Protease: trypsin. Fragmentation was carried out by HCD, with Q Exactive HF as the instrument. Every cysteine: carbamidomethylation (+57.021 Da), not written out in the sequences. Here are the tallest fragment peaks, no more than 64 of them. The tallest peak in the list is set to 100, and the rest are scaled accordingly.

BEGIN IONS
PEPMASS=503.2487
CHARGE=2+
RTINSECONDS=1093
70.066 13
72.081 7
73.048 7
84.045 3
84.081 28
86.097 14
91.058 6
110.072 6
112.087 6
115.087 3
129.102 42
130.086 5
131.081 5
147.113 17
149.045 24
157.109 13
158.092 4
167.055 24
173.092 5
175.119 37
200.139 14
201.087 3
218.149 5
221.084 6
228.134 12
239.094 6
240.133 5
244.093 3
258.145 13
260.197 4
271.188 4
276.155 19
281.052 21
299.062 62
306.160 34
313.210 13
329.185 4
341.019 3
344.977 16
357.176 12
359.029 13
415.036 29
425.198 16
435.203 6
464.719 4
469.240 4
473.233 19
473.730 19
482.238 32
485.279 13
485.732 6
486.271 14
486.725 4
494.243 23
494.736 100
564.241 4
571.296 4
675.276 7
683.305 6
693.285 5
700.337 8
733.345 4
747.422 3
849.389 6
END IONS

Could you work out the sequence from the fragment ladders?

Precursor at m/z 503.2487 and 2+, hence neutral mass 1004.483 Da.

Here is the y series, read from the C-terminus and starting from water plus a proton (19.018):
y1 175.119: +156.101 = R
y2 306.160: +131.041 = M
y3 435.203: +129.043 = E
y4 564.241: +129.038 = E
y5 693.285: +129.044 = E
y6 849.389: +156.104 = R
Spacing between the final y ion and MH+: 156.10 = R

b series, read from the N-terminus, starting from a proton (1.007):
b2 313.210: +312.203 = possibly R + R
b4 571.296: +258.086 = possibly E + E
b5 700.337: +129.041 = E
What is left from the last b ion to MH+ less water: 287.14 = a gap that may be M + R, or T + W (this step gives no order)

The spectrum matches RREEEMR, whose calculated mass is 1004.482 Da.

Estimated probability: 99%
Explained peaks: 84.05: imm(E-H2O); 112.09: imm(R-NH3); 157.11: y1-H2O; 158.09: y1-NH3; 175.12: y1; 306.16: y2; 313.21: b2; 425.20: y6^2+; 435.20: y3; 494.24: precursor-H2O^2+; 494.74: precursor-NH3^2+; 564.24: y4; 571.30: b4; 675.28: y5-H2O; 683.31: b5-NH3; 693.29: y5; 700.34: b5; 849.39: y6